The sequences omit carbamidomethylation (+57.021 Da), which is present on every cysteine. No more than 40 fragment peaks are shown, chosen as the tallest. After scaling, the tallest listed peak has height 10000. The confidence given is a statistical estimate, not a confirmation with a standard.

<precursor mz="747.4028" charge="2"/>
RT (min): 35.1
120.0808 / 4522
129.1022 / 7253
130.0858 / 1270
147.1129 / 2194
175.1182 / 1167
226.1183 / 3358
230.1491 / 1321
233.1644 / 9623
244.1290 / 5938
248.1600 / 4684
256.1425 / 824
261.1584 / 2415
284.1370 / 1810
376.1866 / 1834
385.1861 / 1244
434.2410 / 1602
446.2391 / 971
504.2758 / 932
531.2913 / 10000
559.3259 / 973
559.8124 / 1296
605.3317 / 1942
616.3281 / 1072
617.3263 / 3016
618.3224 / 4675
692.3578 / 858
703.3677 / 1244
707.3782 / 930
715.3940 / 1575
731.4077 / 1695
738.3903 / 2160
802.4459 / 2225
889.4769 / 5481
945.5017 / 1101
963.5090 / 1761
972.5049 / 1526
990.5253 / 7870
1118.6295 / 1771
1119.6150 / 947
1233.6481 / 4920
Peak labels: y1 147.1129, y2 248.1600, y3 434.2410, y4 531.2913, y5 618.3224, y6 731.4077, y7 802.4459, y8 889.4769, y9 990.5253, y10 1118.6295, y10^2+ 559.8124, y11 1233.6481, y11^2+ 617.3263, b2 261.1584, b3 376.1866, b4 504.2758, b5 605.3317, b6 692.3578, b9 963.5090, y1-18 129.1022, y1-17 130.0858, y2-18 230.1491, y9-18 972.5049, b9-18 945.5017, a2 233.1644, prec-18^2+ 738.3903, internal DK 244.1290, internal PW-28 256.1425, internal PW 284.1370, internal PWT 385.1861, imm F 120.0808
Possible identities:
- FIDKTSALSPWTK (99%)
Theoretical neutral mass: 1492.7926 Da | Error: -1.0 ppm | Matched intensity: 89% | Bond coverage: 11 of 12 | Order taken from the database: F1-I2

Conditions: Sample conditions: run type: standard. Fragmentation was done with HCD. These are synthetic peptides, not a digest.